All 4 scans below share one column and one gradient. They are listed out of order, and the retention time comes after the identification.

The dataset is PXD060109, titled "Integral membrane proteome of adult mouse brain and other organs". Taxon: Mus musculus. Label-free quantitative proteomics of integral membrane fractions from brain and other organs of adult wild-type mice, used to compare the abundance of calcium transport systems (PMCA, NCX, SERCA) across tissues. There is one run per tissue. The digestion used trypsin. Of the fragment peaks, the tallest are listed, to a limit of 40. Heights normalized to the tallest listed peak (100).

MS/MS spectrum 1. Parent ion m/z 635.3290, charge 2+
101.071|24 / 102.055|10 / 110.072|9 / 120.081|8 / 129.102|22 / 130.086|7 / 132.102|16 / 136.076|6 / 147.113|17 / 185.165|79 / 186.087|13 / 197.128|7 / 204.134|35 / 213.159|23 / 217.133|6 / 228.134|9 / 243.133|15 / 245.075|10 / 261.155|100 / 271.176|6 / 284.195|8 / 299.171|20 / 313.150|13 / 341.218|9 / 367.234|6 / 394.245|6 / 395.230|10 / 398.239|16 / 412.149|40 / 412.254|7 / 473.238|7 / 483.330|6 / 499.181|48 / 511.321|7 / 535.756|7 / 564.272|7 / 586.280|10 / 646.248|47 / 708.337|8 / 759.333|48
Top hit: LVQGILFSC(+47.98)GGK
ID confidence: fairly confident
Lower-ranked matches: n/a
Peak labels:
immonium Q	101.071
immonium F	120.081
y1-H2O	129.102
y1-NH3	130.086
y1	147.113
a2	185.165
internal QG	186.087
y2	204.134
b2	213.159
internal VQ	228.134
y3	261.155
internal GIL	284.195
internal QGI	299.171
b3	341.218
b4	398.239
y4	412.149
internal QGIL	412.254
a5	483.330
y5	499.181
b5	511.321
y6	646.248
y7	759.333
RT (min): 102.3

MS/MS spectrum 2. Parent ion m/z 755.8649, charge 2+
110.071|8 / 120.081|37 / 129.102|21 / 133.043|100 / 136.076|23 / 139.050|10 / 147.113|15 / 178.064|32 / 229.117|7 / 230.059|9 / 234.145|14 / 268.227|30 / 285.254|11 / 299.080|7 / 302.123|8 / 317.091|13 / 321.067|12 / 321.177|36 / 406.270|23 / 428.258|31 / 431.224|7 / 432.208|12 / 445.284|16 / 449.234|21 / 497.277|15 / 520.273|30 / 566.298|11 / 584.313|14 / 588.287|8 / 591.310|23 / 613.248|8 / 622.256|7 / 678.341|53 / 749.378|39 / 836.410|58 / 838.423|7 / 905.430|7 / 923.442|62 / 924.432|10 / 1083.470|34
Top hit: (+210.20)-GC(+57.02)C(+57.02)SSASAAQSSK
ID confidence: fairly confident
Lower-ranked matches: n/a
Peak labels:
y1-H2O	129.102
immonium C(cam)	133.043
y1	147.113
y2	234.145
b1	268.227
internal C(+57.02)C(+57.02)	321.067
y3	321.177
b2	428.258
y4-H2O	431.224
y4-NH3	432.208
y4	449.234
y5	520.273
b3	588.287
y6	591.310
y12-H2O²⁺	613.248
y12²⁺	622.256
y7	678.341
y8	749.378
y9	836.410
y10-H2O	905.430
y10	923.442
y11	1083.470
RT (min): 150.2

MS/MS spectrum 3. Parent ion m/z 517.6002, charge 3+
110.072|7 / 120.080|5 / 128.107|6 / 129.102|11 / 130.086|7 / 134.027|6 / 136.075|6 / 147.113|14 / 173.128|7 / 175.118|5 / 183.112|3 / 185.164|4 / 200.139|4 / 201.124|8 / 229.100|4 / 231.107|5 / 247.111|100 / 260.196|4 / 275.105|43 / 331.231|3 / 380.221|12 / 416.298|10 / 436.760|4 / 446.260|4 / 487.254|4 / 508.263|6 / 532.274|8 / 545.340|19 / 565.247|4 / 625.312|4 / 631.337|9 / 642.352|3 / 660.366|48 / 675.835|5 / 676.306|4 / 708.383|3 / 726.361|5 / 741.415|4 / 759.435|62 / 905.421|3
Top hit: VTTFEHQYVN(+0.98)AIK
ID confidence: confident
Lower-ranked matches: n/a
Peak labels:
immonium H	110.072
immonium F	120.080
y1-H2O	129.102
y1-NH3	130.086
immonium Y	136.075
y1	147.113
a2	173.128
b2-H2O	183.112
b2	201.124
y2	260.196
y3	331.231
y4	446.260
y8²⁺	487.254
y10²⁺	625.312
y11²⁺	675.835
y6	708.383
y12²⁺	726.361
RT (min): 69.4

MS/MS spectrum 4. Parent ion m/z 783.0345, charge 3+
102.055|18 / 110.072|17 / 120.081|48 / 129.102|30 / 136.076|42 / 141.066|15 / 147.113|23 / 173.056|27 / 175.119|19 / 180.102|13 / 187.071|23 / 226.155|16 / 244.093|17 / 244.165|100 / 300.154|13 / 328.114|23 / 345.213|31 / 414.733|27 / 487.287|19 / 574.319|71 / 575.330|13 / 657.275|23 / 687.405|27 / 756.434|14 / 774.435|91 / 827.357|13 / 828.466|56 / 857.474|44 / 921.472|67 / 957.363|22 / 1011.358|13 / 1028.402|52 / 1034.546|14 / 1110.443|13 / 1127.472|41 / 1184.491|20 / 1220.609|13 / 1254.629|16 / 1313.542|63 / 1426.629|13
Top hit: N(+0.98)GANEGFHEAVGEIM(+15.99)SLSAATPK
ID confidence: fairly confident
Lower-ranked matches: n/a
Peak labels:
immonium E	102.055
immonium H	110.072
immonium F	120.081
y1-H2O	129.102
y1	147.113
b2	173.056
internal EG	187.071
y2-H2O	226.155
b3	244.093
y2	244.165
internal EAV	300.154
y3	345.213
y5	487.287
y6	574.319
b13²⁺	657.275
y7	687.405
y8-H2O	756.434
y8	774.435
y9-CH4SO	857.474
y9	921.472
b9	957.363
b10	1028.402
y10	1034.546
b11-NH3	1110.443
b11	1127.472
b12	1184.491
y12	1220.609
b13	1313.542
b14	1426.629
RT (min): 124.2